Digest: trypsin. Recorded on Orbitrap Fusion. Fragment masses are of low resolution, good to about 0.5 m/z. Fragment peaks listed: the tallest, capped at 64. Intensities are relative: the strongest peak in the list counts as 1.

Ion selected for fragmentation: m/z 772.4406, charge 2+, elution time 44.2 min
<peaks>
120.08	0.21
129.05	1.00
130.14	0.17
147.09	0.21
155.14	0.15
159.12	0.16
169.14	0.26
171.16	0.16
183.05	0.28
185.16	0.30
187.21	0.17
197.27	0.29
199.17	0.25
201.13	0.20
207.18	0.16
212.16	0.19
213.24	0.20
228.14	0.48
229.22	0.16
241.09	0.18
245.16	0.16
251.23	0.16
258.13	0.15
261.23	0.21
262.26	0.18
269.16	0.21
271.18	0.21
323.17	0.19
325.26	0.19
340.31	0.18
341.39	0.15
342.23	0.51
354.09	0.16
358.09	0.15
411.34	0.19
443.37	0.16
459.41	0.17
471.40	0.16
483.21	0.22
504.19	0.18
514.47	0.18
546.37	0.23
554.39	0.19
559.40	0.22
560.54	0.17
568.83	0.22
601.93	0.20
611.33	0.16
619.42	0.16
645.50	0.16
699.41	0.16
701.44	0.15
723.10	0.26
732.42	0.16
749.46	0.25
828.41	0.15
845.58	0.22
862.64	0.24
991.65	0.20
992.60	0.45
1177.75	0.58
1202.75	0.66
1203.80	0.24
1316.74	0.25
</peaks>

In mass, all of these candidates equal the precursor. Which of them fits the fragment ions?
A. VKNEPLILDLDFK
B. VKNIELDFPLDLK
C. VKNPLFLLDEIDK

C. The number of matched b and y ions is 11 for A, 9 for B and 14 for C.

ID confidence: very strong
What each peak is: 120.08 (Imm-F); 129.05 (y1-H2O+); 147.09 (y1+); 228.14 (b2+); 245.16 (y2-NH3+); 325.26 (b3-NH3+); 342.23 (b3+); 411.34 (a4+); 504.19 (y4+); 601.93 (y10++); 619.42 (y5+); 699.41 (b6+); 723.10 (y12++); 732.42 (y6+); 828.41 (y7-NH3+); 845.58 (y7+); 992.60 (y8+); 1202.75 (y10+); 1203.80 (y10+ isotope); 1316.74 (y11+)